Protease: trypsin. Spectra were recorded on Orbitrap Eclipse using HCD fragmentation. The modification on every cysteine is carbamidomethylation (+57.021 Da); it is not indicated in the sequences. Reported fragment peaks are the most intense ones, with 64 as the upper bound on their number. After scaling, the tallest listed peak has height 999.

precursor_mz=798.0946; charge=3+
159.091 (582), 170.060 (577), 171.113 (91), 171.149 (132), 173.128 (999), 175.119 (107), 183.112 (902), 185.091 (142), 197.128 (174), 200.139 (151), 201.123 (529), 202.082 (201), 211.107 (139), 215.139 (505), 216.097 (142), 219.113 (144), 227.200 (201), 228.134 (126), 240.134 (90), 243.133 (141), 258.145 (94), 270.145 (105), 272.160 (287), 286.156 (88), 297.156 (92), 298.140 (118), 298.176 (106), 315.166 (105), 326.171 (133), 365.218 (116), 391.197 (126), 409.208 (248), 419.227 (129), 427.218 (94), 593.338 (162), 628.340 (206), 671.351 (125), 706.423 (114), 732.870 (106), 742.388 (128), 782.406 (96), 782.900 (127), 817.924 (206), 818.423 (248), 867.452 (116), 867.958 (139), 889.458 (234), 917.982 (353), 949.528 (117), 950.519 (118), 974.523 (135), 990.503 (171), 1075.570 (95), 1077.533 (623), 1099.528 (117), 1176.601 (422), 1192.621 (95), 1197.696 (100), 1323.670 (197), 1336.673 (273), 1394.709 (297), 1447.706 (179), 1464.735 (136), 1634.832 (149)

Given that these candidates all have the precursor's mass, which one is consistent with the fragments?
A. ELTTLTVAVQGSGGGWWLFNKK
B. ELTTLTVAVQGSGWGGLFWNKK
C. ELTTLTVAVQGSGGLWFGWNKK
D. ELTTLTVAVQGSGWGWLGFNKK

D; ELTTLTVAVQGSGWGWLGFNKK. Matched b and y ions: 12 for A, 13 for B, 12 for C and 15 for D.

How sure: 99%
Peak annotations:
Imm-W	159.091
internal GSG	202.082
a2	215.139
b2	243.133
internal TVA	272.160
b3-H2O	326.171
b4-H2O	427.218
y5	593.338
y6	706.423
y13^2	732.870
y14^2	782.406
y15^2	817.924
y15^2 iso1	818.423
y16^2	867.452
y16^2 iso1	867.958
y17^2	917.982
y8	949.528
y18^2	974.523
y20^2	1075.570
y10	1192.621
y12	1336.673
y13-NH3	1447.706
y13	1464.735
y15	1634.832